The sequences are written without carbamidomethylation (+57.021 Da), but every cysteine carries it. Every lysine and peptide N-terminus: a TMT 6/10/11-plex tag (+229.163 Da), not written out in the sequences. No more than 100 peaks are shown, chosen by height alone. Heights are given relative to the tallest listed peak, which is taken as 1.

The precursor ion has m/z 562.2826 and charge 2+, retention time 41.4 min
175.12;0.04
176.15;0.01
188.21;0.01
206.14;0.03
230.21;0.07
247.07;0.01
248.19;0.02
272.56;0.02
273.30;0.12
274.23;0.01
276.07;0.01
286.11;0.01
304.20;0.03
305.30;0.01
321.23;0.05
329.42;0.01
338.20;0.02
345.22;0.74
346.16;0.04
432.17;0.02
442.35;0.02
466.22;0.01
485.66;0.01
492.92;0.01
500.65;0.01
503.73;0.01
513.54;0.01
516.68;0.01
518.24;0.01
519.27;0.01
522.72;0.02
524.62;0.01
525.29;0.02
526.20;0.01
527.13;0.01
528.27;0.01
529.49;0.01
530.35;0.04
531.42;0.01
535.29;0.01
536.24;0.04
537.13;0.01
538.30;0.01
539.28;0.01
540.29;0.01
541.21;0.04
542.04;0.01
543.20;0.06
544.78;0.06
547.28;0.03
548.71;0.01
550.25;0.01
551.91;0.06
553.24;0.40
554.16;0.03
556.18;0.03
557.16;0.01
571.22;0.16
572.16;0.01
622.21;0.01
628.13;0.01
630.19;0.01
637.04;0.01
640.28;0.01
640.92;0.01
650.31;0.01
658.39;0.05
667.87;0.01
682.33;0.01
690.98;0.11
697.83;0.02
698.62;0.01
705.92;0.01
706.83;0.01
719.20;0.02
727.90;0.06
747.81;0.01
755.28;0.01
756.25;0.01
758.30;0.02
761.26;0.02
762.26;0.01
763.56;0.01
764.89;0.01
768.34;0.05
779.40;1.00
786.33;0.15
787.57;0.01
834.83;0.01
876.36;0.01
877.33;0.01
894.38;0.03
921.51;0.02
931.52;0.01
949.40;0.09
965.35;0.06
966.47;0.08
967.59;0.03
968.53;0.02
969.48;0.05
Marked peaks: 175.12 y1, 338.20 y2, 779.40 y6, 345.22 b1, 571.22 b3, 658.39 b4, 786.33 b5, 949.40 b6, 321.23 y2-NH3, 536.24 y4-NH3, 761.26 y6-H2O, 768.34 b5-H2O, 543.20 a3, 537.13 y4-NH3 iso1, 572.16 b3 iso1
Proposed sequence: DPESQYR
Estimated confidence: near certain, 99%
Mods: only the fixed ones; Monoisotopic mass: 1122.5508 Da; Precursor error: -0.2 ppm; Explained intensity: 54%; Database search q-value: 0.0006; Precursor neutral mass: 1122.551 Da; Order not shown by the fragments: P2-E3

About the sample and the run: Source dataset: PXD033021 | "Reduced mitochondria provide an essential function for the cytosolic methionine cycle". The sample was taken from Paratrimastix pyriformis. Sample details: material: cells; tmt channels: differential centrifugation subcellular fractions (LOPIT). Proteins were cut into peptides with trypsin. MS2 spectra: CID, acquired on Orbitrap Fusion. Fragments were measured at unit resolution, so match them within 0.5 m/z.